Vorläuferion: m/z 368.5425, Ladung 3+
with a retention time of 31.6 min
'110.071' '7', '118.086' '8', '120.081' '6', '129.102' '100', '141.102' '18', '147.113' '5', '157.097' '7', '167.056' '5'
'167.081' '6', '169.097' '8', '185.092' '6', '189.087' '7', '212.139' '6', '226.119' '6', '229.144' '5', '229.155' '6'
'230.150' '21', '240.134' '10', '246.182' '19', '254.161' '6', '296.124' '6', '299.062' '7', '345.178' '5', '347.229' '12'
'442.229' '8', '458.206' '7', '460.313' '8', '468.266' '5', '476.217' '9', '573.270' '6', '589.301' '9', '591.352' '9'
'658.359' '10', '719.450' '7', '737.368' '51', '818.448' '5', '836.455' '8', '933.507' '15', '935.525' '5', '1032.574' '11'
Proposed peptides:
1) APSEKMITKV, 0.99
Elemental formula: C48H86N12O15S; Intensity explained: 31%; Protein match: Phytanoyl-CoA dioxygenase, peroxisomal (PHYH, O14832); Residues: 112-121; Taxon: Homo sapiens; Order not fixed by the main ion series: S3-E4
Fragment matches: [(118.086, "y1"), (141.102, "a2"), (169.097, "b2"), (229.155, "y2-NH3"), (246.182, "y2"), (345.178, "int SEK"), (347.229, "y3"), (442.229, "int PSEK"), (460.313, "y4"), (468.266, "y8(2+)"), (476.217, "int SEKM"), (573.270, "int PSEKM"), (591.352, "y5"), (719.450, "y6"), (935.525, "y8"), (1032.574, "y9")]

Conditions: Taxon: Homo sapiens. Recorded for this sample: material: lung tumor tissue; clinical group: non-small cell lung carcinoma; extract: MHC class I immunoprecipitation (W6/32), eluted peptides. Sample preparation did not include digestion with a protease. The instrument used was orbitrap.